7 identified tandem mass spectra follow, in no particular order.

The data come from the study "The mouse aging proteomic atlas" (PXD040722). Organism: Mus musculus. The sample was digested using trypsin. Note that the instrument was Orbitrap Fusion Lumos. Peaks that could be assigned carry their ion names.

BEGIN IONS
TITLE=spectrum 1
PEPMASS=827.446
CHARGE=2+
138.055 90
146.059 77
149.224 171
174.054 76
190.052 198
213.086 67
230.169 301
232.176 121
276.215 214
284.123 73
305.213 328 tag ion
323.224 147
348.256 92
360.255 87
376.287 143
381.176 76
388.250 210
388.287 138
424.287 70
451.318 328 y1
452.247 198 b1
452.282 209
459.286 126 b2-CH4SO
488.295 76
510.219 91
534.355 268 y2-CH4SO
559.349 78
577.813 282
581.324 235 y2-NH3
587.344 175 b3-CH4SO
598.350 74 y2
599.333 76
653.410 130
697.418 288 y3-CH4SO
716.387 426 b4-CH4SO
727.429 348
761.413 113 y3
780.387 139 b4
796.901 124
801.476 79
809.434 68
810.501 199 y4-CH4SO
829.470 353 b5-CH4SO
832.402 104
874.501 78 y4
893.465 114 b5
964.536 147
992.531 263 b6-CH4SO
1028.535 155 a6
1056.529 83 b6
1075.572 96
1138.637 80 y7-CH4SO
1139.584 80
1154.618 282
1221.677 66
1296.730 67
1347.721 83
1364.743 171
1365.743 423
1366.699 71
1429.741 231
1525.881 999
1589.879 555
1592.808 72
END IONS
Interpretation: [TMTpro]-M[Oxidation]AQELYM[Oxidation]K[TMTpro]
Estimated probability: 90%
Molecular formula: C60[13C]14H122N12[15N]4O21S2; Bond coverage: 5 of 7

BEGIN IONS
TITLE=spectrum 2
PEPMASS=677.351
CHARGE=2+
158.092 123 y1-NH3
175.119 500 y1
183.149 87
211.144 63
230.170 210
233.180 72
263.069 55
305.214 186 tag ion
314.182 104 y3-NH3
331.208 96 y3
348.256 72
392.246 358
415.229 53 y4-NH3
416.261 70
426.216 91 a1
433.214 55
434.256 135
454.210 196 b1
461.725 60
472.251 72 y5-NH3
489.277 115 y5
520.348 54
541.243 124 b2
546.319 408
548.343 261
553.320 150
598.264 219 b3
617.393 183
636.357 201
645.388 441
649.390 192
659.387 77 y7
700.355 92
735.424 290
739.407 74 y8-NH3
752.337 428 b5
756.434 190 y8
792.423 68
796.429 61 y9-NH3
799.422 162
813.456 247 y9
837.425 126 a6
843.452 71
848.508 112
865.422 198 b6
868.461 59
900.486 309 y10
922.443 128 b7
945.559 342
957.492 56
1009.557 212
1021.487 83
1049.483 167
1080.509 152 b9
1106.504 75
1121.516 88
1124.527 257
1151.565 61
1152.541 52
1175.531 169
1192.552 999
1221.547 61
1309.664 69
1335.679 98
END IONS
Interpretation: [+304.2071]-C[+45.9877]SGPGLGTGVR
Estimated probability: 90%

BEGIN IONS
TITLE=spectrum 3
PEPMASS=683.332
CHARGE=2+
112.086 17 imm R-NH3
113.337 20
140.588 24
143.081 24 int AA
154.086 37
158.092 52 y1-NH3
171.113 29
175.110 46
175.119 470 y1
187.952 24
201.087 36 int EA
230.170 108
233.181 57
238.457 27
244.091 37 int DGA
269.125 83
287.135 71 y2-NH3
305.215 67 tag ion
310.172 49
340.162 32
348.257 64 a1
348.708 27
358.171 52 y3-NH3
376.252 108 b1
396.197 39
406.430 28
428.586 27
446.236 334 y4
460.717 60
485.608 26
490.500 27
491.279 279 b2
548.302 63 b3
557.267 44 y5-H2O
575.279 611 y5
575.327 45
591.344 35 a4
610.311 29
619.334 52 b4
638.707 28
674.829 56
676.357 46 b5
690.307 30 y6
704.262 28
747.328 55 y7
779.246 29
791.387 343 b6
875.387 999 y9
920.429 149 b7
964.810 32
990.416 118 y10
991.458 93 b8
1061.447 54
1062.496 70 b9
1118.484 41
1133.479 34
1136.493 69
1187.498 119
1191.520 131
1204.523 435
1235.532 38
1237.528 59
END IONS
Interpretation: [TMTpro]-ADGAGDEAAER
Estimated probability: 99%
Molecular formula: C48[13C]7H89N15[15N]2O23; Bond coverage: 10 of 10

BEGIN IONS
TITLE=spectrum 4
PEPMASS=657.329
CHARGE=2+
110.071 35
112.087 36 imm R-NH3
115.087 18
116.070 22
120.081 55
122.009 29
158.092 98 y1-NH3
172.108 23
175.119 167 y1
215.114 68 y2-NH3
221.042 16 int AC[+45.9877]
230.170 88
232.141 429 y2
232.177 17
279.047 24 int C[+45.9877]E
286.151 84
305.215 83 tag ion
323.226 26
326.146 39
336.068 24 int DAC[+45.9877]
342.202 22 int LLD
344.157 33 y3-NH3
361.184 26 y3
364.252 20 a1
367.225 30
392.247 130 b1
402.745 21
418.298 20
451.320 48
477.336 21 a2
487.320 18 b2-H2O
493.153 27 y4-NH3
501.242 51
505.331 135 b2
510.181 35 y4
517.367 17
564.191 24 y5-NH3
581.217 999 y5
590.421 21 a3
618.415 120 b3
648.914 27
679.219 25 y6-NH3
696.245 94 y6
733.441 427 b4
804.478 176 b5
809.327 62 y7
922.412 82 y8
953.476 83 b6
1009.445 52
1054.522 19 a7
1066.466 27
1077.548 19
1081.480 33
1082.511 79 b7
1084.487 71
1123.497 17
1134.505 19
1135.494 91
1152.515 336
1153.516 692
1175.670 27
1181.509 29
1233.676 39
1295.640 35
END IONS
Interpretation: [+304.2071]-SLLDAC[+45.9877]EGR
Estimated probability: 90%

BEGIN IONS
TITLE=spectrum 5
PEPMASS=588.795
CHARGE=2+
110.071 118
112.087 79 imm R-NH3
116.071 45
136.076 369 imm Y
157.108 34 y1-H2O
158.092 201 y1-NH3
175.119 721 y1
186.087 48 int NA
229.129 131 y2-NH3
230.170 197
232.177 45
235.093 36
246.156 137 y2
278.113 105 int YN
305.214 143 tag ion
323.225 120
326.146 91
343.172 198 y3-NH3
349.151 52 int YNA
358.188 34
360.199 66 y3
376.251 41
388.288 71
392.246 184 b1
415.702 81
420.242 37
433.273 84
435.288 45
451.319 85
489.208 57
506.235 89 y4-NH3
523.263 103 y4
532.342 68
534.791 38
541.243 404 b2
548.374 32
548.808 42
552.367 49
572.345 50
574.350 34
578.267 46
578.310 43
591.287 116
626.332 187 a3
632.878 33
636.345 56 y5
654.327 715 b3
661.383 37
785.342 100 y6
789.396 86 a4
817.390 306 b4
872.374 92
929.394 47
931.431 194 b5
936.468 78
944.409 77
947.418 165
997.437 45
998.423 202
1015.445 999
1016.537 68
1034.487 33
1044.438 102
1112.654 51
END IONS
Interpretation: [+304.2071]-SC[+45.9877]IYNAR
Estimated probability: 90%

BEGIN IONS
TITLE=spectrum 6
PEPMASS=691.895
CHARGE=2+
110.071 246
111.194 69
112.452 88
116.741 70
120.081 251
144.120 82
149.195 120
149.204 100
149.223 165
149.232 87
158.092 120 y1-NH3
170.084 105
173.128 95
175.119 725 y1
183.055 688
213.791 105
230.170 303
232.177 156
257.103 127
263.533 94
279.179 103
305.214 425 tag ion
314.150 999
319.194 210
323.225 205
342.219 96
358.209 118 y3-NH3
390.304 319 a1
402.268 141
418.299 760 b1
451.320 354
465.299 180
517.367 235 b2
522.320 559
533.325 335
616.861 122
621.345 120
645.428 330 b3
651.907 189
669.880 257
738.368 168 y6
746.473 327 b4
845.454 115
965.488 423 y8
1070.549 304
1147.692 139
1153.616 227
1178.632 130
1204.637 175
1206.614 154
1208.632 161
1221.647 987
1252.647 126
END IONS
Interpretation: [+304.2071]-IVQTLC[+45.9877]TVR
Estimated probability: 90%

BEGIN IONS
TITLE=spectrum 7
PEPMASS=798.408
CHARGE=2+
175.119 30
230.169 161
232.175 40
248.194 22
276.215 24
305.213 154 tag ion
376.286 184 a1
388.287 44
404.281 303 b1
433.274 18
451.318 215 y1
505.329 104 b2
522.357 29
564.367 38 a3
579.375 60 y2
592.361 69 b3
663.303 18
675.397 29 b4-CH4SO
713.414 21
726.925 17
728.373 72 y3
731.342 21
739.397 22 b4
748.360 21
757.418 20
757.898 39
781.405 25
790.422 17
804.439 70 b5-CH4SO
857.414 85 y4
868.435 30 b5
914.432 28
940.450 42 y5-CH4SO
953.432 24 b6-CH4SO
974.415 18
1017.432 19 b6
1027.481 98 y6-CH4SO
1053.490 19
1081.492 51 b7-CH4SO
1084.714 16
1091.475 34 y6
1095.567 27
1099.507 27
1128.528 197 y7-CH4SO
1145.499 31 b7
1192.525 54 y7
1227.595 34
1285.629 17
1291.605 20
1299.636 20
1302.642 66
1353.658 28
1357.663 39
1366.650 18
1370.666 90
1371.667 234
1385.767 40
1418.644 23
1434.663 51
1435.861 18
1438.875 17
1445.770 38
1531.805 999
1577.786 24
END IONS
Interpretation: [+304.2071]-VTSM[+15.9949]EC[+45.9877]QK[+304.2071]
Estimated probability: 90%